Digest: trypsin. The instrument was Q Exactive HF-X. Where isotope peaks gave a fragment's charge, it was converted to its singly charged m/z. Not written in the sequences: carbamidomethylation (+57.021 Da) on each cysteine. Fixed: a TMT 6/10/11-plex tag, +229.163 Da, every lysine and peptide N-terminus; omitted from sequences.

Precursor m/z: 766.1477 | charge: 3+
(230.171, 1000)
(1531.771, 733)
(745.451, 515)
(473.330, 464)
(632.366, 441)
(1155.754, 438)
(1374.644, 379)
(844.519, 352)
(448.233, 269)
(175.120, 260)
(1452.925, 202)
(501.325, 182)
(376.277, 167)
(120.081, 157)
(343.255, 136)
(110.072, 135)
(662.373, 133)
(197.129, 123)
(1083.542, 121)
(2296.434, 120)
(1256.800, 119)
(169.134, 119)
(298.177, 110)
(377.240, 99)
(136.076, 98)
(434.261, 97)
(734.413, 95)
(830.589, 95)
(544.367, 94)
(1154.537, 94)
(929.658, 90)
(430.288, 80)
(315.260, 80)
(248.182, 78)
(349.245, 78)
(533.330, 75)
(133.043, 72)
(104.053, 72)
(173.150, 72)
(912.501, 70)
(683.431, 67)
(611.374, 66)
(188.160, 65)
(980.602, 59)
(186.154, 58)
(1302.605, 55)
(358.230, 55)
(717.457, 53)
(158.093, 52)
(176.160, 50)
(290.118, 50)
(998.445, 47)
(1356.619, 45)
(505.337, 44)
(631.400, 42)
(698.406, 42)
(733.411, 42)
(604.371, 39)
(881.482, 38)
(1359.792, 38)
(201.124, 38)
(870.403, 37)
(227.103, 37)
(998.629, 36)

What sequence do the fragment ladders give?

The precursor m/z of 766.1477 at charge 3+ translates to a neutral mass of 2295.421 Da.

The y ladder begins at 19.018 (water plus a proton) and is read from the C-terminus:
y1 376.277: +357.259 = K(+229.16)
y2 473.330: +97.053 = P
y3 830.589: +357.259 = K(+229.16)
y4 929.658: +99.069 = V
y6 1155.754: +226.096 = a gap, perhaps E + P
y7 1256.800: +101.046 = T
y9 1452.925: +196.125 = a gap, perhaps P + V
MH+ minus the last y ion: 843.50 = residues left unassigned

b series | from N-terminus | start H+ (1.007):
b1 343.255: +342.248 = L/I with the terminal +229.16
b2 430.288: +87.033 = S
b3 501.325: +71.037 = A
b4 632.366: +131.041 = M
b5 745.451: +113.085 = L/I
b6 844.519: +99.068 = V

Result: LSAMLV<gap 196.125>T<gap 226.096>VKPK, incomplete where a mass is shown. Mass does not tell L from I, so L stands for either.

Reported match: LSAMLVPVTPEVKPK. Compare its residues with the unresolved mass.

The gap of 196.125 is PV, calculated 196.121.
The gap of 226.096 is PE, calculated 226.095.
Peptide mass: 2295.421 Da (calculated).

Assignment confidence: confident, 99%
Assigned peaks:
104.053  imm M
230.171  intact tag
290.118  internal SAM
298.177  internal PVT
315.260  a1
343.255  b1
376.277  y1
430.288  b2
473.330  y2
501.325  b3
604.371  a4
632.366  b4
683.431  internal PEVK
717.457  a5
745.451  b5
830.589  y3
844.519  b6
929.658  y4
1155.754  y6
1256.800  y7
1452.925  y9
2296.434  p